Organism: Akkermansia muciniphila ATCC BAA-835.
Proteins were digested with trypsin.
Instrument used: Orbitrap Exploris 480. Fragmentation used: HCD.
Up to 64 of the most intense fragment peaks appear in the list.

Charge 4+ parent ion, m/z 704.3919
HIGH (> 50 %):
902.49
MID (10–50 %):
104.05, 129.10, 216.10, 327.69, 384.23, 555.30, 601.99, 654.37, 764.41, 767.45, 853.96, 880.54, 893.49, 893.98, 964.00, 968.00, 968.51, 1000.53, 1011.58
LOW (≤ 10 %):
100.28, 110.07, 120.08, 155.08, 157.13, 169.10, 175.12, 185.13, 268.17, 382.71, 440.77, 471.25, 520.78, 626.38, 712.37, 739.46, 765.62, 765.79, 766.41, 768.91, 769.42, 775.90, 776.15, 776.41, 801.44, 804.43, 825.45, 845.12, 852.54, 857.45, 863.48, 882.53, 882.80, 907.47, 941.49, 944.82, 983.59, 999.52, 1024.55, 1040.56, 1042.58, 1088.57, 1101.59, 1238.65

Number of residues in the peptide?
Peptide length = 25 residues.

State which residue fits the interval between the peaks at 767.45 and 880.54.
The two peaks differ by 113.09; this matches leucine or isoleucine (L/I), residue mass 113.08.

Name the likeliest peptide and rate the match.
RNLGNVLLMPGLINAHTHVPMTFLR
Posterior probability: 99%
Alternative assignments: nothing close

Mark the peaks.
immonium M at 104.05 | immonium H at 110.07 | immonium F at 120.08 | int. PG at 155.08 | y1 at 175.12 | int. PGL at 268.17 | b6 2+ at 327.69 | y6 2+ at 382.71 | b8 2+ at 440.77 | b5 at 555.30 | y16 3+ at 601.99 | a6 at 626.38 | b6 at 654.37 | y12 2+ at 712.37 | a7 at 739.46 | y6 at 764.41 | b7 at 767.45 | y13 2+ at 768.91 | y14 2+ at 825.45 | a8 at 852.54 | y15 2+ at 853.96 | y7 at 863.48 | b8 at 880.54 | y16-H2O 2+ at 893.49 | y16-NH3 2+ at 893.98 | y16 2+ at 902.49 | y17 2+ at 968.00 | y17 2+ isotope at 968.51 | a9 at 983.59 | y8 at 1000.53 | b9 at 1011.58 | y18 2+ at 1024.55 | y9 at 1101.59 | y10 at 1238.65

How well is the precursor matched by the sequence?
The calculated m/z equals 704.3900; accordingly, the error equals +2.7 ppm.

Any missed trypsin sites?
1, after R1.